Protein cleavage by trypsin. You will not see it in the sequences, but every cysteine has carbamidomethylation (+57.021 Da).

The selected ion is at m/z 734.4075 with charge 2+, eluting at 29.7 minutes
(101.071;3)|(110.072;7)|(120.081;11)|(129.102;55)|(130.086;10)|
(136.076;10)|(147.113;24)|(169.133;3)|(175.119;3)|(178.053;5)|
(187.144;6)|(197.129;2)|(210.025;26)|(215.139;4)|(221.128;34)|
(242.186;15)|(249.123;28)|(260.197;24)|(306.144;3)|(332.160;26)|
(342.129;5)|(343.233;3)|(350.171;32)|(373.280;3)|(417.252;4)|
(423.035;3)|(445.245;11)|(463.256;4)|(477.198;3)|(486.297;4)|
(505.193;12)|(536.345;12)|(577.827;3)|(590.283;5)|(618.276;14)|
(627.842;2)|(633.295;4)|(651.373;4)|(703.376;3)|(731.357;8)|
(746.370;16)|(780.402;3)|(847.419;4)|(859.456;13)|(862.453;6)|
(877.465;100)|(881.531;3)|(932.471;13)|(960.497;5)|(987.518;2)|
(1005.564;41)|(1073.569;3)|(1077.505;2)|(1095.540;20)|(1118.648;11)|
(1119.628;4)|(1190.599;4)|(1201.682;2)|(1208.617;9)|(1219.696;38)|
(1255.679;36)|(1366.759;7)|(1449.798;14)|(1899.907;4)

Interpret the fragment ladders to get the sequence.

The 2+ precursor at m/z 734.4075 corresponds to a neutral mass of 1466.800 Da.

y ladder as read from the C-terminus, with water plus a proton (19.018) as the base:
y1 147.113: +128.095 = K
y2 260.197: +113.084 = L/I
y3 373.280: +113.083 = L/I
y4 536.345: +163.065 = Y
y5 651.373: +115.028 = D
y7 877.465: +226.092 = a gap that may be E + P (this step gives no order)
y8 1005.564: +128.099 = K
y9 1118.648: +113.084 = L/I
y10 1219.696: +101.048 = T
y11 1366.759: +147.063 = F
Gap from the last y ion to MH+: 101.05 = T

b series, N-terminal residue first, counted from a proton (1.007):
b2 249.123: +248.116 = a gap that may be F + T (this step gives no order)
b3 350.171: +101.048 = T
b4 463.256: +113.085 = L/I
b(n) 932.471: +469.215 = a stretch of undetermined residues
b(n) 1095.540: +163.069 = Y
b(n) 1208.617: +113.077 = L/I
Going from the last b ion to the whole peptide (MH+ minus water): 241.18 = a gap that may be K + L/I (this step gives no order)

Putting the steps together: TFTLK{226.092}DYLLK. This is not a full sequence. Leu and Ile weigh the same, so both are written L.

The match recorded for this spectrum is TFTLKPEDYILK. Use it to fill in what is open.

- PE: calculated 226.095, observed 226.092
Calculated mass 1466.802 Da; observed 1466.800 Da.

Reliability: 99%
Interpreted peaks: 120.081: immonium F, 129.102: y1-H2O, 130.086: y1-NH3, 136.076: immonium Y, 147.113: y1, 187.144: int(TL-CO), 197.129: int(TL-H2O), 215.139: int(TL), 221.128: a2, 242.186: y2-H2O, 249.123: b2, 260.197: y2, 332.160: b3-H2O, 342.129: int(PED), 343.233: int(TLK), 350.171: b3, 373.280: y3, 445.245: b4-H2O, 463.256: b4, 505.193: int(PEDY), 536.345: y4, 618.276: int(PEDYI), 651.373: y5, 731.357: int(PEDYIL), 859.456: y7-H2O, 877.465: y7, 932.471: b8, 1005.564: y8, 1095.540: b9, 1118.648: y9, 1190.599: b10-H2O, 1201.682: y10-H2O, 1208.617: b10, 1219.696: y10, 1366.759: y11